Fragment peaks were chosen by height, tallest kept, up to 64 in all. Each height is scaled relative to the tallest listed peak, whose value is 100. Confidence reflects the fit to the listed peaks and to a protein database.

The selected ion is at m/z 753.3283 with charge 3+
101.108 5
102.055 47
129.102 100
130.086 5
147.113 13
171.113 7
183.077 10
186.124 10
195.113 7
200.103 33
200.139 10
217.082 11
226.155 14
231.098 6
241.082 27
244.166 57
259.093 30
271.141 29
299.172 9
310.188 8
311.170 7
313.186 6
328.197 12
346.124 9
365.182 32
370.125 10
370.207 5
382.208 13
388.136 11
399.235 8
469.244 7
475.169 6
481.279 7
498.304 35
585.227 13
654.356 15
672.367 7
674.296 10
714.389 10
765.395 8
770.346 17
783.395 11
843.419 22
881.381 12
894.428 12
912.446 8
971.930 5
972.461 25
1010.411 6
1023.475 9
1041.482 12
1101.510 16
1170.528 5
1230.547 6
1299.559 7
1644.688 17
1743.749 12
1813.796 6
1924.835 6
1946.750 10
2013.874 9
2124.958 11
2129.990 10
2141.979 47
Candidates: {"KAQAVSEEEEEEEGKSSS(ph)PK": "85%", "KAQAVSEEEEEEEGKS(ph)SSPK": "5%", "KAQAVSEEEEEEEGKSS(ph)SPK": "5%"}
These differ only in where the modification sits.
PTMs: phosphorylation on S18
Mass error: -0.2 ppm
Intensity explained: 59%
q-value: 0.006
Source protein: ATP-dependent RNA helicase DDX24 (DDX24, Q9GZR7)
Location: 77-96
Organism: Homo sapiens
Observed mass: 2256.963 Da
What each peak is, assuming the first: 101.108 -> a1, 102.055 -> Imm-E, 129.102 -> y1-H2O, 130.086 -> y1-NH3, 147.113 -> y1, 200.139 -> b2, 226.155 -> y2-H2O, 244.166 -> y2, 271.141 -> int AQA, 299.172 -> int QAV, 310.188 -> b3-H2O, 311.170 -> b3-NH3, 313.186 -> y3-H3PO4, 328.197 -> b3, 346.124 -> int SEE, 370.125 -> int EEE-H2O, 370.207 -> int AQAV, 382.208 -> b4-NH3, 388.136 -> int EEE, 399.235 -> b4, 475.169 -> int SEEE, 481.279 -> b5-NH3, 498.304 -> b5, 585.227 -> y5, 672.367 -> y7-H3PO4, 770.346 -> y7, 843.419 -> b8, 881.381 -> y8-H2O, 972.461 -> b9, 1010.411 -> y9-H2O, 1101.510 -> b10, 1230.547 -> b11, 1743.749 -> b16-NH3, 2013.874 -> b19-H3PO4

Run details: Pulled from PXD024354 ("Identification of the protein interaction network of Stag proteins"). Sample organism: Homo sapiens. Conditions of this sample: strain: HCT116 RAD21-mAID-mClover OsTIR1; material: chromatin-bound protein immunoprecipitate. Enzymatic digestion was performed using trypsin. The instrument was Q Exactive. The peak lists were processed by MaxQuant, which moves fragments of known charge to their 1+ m/z.